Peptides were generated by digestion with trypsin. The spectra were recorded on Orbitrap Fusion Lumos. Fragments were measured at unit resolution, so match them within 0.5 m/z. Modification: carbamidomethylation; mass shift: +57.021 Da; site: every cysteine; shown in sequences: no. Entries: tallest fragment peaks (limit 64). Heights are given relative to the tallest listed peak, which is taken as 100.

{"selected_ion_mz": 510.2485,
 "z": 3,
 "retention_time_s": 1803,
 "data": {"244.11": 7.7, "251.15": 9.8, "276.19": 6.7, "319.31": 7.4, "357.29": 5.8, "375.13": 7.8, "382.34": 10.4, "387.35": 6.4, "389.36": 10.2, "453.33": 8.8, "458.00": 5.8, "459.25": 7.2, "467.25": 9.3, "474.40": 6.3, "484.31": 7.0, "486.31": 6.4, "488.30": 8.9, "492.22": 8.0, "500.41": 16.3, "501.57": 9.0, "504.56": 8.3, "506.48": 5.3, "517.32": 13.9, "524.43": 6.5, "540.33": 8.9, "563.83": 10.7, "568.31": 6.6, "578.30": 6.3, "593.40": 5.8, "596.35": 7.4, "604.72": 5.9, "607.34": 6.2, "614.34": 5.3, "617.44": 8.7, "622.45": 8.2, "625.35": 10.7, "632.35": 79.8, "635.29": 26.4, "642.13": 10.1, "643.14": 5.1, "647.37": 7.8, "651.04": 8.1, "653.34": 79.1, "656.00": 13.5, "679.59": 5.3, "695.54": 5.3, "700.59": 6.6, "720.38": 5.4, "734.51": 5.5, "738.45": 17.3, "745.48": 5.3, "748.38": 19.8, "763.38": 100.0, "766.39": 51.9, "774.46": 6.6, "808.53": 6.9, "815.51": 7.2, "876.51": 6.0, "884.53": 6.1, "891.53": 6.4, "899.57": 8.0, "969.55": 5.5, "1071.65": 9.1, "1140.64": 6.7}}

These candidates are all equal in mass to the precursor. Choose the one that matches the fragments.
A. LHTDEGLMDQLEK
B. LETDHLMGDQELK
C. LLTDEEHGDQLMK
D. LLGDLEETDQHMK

Answer: A, LHTDEGLMDQLEK.

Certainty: secure, 99%
Assignments: 251.15 b2, 276.19 y2, 382.34 y6++, 389.36 y3, 467.25 b4 or y8++, 504.56 parent-H2O+++, 517.32 y4, 568.31 a5, 578.30 b5-H2O, 596.35 b5, 614.34 y5-H2O, 632.35 y5, 635.29 b6-H2O, 653.34 b6, 748.38 b7-H2O, 763.38 y6, 766.39 b7, 876.51 y7, 1140.64 b10